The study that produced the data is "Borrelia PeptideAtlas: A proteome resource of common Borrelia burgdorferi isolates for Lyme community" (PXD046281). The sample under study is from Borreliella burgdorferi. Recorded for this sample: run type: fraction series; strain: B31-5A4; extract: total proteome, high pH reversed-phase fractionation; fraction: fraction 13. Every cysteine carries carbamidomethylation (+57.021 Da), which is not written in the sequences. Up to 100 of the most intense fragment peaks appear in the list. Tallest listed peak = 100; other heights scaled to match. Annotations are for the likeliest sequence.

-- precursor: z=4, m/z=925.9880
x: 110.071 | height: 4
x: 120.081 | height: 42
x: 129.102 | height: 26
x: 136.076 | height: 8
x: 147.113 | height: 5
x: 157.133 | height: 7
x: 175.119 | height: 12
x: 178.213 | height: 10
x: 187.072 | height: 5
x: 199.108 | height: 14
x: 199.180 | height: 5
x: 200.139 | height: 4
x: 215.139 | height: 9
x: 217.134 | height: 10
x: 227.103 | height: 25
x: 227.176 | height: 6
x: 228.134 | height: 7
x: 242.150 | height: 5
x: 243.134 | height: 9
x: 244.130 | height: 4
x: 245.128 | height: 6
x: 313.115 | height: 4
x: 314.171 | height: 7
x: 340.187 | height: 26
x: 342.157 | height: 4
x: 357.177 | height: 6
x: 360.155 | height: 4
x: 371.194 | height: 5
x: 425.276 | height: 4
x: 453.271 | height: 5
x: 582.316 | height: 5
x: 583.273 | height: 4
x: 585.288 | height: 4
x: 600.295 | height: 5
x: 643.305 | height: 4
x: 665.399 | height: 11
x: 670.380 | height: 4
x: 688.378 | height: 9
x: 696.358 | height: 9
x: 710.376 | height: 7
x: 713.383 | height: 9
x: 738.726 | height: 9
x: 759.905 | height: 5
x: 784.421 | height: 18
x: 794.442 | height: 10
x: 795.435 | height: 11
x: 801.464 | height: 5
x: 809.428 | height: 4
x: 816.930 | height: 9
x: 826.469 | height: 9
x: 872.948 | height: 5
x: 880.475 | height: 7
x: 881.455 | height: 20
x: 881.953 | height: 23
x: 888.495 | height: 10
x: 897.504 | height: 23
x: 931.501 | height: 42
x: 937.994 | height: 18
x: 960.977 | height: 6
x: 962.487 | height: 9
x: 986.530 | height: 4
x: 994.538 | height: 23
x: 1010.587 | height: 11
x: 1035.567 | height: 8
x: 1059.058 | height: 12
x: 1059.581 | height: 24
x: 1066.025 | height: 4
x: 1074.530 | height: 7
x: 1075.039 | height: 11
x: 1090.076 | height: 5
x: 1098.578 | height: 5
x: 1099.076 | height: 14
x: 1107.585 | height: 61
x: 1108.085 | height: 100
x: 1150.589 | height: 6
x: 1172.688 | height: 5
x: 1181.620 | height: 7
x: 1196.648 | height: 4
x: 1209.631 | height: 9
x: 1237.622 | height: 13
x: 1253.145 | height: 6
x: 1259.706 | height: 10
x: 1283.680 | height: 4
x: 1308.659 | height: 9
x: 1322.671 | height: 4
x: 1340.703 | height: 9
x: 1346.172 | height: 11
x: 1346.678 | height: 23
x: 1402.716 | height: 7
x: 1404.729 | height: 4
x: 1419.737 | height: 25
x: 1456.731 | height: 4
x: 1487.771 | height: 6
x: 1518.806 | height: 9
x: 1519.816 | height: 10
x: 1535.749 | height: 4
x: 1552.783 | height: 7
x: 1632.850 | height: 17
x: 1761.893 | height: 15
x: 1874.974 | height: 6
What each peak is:
- 110.07: Imm-H
- 120.08: Imm-F
- 136.08: Imm-Y
- 157.13: a2
- 175.12: y1
- 187.07: internal GE
- 199.11: internal PE-CO
- 199.18: internal LI-CO
- 200.14: internal NL-CO
- 215.14: internal TL
- 217.13: internal FP-CO
- 227.10: internal PE
- 227.18: internal LI
- 228.13: internal NL
- 243.13: internal IE
- 244.13: internal KD
- 245.13: internal FP
- 340.19: internal PEL
- 357.18: internal IEN
- 453.27: internal PELI
- 582.32: internal PELIE
- 665.40: y5
- 670.38: b6
- 696.36: internal PELIEN
- 710.38: y11^2+
- 738.73: y18^3+
- 759.91: y12^2+
- 784.42: b7
- 794.44: y6
- 816.93: y13^2+
- 872.95: y14-NH3^2+
- 880.48: b8-NH3
- 881.46: y14^2+
- 881.95: y14^2+ 13C
- 897.50: b8
- 931.50: y7
- 937.99: y15^2+
- 994.54: y16^2+
- 1010.59: b9
- 1059.06: y17^2+
- 1059.58: y8
- 1098.58: y18-H2O^2+
- 1099.08: y18-NH3^2+
- 1107.59: y18^2+
- 1108.09: y18^2+ 13C
- 1172.69: y9
- 1196.65: b11
- 1209.63: y20^2+
- 1253.15: y21^2+
- 1259.71: y10
- 1283.68: b12
- 1308.66: y22-H2O^2+
- 1340.70: b13
- 1346.17: y23^2+
- 1346.68: y23^2+ 13C
- 1402.72: y24^2+
- 1419.74: y11
- 1487.77: b14
- 1518.81: y12
- 1519.82: y12 13C
- 1632.85: y13
- 1761.89: y14
- 1874.97: y15
Shortlist:
1) AIKDIENLIGESGFPELIENVCSLKHEYTLIR [99%]
Mods: only the fixed ones; Calculated monoisotopic mass: 3699.9182 Da; Precursor mass error: +1.3 ppm; Backbone bonds with an ion: 22 of 31